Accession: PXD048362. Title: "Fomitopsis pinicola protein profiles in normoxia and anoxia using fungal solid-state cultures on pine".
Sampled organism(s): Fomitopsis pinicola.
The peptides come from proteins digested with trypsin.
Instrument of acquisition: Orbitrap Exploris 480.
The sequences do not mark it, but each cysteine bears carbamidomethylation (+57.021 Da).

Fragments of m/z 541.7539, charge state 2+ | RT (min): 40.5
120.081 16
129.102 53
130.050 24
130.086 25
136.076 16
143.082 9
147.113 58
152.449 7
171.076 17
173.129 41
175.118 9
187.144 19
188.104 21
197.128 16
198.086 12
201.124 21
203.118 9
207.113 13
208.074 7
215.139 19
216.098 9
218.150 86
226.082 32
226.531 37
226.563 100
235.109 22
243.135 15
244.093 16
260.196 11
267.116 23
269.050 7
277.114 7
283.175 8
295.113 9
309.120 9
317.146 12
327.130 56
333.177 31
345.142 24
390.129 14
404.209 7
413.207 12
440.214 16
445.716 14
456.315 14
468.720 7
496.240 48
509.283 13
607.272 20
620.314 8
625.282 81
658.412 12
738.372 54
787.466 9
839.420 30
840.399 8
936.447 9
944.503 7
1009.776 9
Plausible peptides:
  (+42.01)-SNTLEYDAK (0.99)
Mods: acetylation on the N-terminus | Molecular formula: C46H71N11O19 | Theoretical neutral mass: 1081.4928 Da | Bonds covered: 8 of 8 | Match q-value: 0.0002 | From protein: NADP-dependent oxidoreductase domain-containing protein (FOMPIDRAFT_1021762, S8G2E3) | Residues the ladder does not order: none
Ions assigned: y1-H2O (129.102), b1 (130.050), y1-NH3 (130.086), Y immonium (136.076), y1 (147.113), int(TL-CO) (187.144), int(TL-H2O) (197.128), y2-NH3 (201.124), int(TL) (215.139), a2 (216.098), y2 (218.150), b2-H2O (226.082), int(LE) (243.135), b2 (244.093), a3 (317.146), b3-H2O (327.130), y3 (333.177), b3 (345.142), b4-H2O (440.214), y8-NH3++ (468.720), y4 (496.240), y5-H2O (607.272), y5 (625.282), y6 (738.372), y7 (839.420)